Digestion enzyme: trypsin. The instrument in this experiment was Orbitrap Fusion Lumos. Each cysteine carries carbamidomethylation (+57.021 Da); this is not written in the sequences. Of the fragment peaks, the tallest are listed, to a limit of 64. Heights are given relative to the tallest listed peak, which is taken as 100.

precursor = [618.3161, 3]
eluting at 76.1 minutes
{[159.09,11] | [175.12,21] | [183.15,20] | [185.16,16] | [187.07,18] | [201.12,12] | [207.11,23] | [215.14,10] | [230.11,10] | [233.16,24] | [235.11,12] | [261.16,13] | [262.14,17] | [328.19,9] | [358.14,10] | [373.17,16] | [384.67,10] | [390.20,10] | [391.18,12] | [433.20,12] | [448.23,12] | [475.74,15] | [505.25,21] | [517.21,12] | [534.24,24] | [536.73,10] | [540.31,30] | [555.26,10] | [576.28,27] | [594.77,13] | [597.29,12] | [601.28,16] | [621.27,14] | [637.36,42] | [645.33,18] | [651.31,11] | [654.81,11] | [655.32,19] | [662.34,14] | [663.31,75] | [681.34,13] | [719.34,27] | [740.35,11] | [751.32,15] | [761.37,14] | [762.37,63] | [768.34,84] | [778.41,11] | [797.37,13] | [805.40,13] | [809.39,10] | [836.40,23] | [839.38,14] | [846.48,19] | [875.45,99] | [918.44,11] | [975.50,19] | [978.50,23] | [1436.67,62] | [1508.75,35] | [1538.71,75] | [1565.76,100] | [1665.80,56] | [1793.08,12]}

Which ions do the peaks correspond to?
y2 +DK at 262.14; y3 +W at 448.23; y4 +G at 505.25; y5 +A at 576.28; y6 +S at 663.31; y7 +V at 762.37; y8 +I at 875.45; b2 +FS at 235.11; b7 at 768.34; b7 2+ at 384.67; b8 2+ +P at 433.20; b7-NH3 at 751.32; a2 at 207.11; a7 at 740.35; int(PNHAN) at 534.24; W immonium at 159.09

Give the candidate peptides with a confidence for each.
FSPNHANPIIVSAGWDK [very high, 99%]

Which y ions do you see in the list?
y2, y3, y4, y5, y6, y7 and y8.

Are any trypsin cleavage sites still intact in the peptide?
None present.

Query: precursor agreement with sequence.
The calculated value is m/z 618.3162, and the resulting error is -0.2 ppm.